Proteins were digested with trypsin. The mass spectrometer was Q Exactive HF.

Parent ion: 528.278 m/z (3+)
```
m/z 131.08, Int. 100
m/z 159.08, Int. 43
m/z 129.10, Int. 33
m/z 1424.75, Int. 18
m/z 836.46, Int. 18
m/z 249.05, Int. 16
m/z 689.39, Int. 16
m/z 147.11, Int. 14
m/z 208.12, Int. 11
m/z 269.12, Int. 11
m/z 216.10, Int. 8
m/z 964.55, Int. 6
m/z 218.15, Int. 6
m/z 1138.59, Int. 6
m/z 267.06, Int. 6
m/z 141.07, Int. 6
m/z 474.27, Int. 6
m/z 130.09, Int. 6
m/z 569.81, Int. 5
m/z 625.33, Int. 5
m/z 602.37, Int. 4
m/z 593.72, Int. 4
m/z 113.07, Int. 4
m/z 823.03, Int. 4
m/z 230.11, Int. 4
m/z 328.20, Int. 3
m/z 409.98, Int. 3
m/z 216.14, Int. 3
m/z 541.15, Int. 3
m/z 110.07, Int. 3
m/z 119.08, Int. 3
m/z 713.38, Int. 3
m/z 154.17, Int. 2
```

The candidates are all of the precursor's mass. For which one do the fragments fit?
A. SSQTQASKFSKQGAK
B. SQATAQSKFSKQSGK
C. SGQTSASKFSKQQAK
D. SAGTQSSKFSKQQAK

D - SAGTQSSKFSKQQAK. Matching the b and y ions to the spectrum gives 2 for A, 2 for B, 7 for C and 11 for D.

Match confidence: secure
Explained peaks:
131.08,a2
159.08,b2
129.10,y1-H2O
1424.75,y13
836.46,y7
689.39,y6
147.11,y1
216.10,b3
964.55,y8
218.15,y2
141.07,b2-H2O
474.27,y4
130.09,y1-NH3
569.81,y10++
625.33,y11-NH3++
602.37,y5
230.11,int(TQ)
328.20,y3-H2O
216.14,int(SK)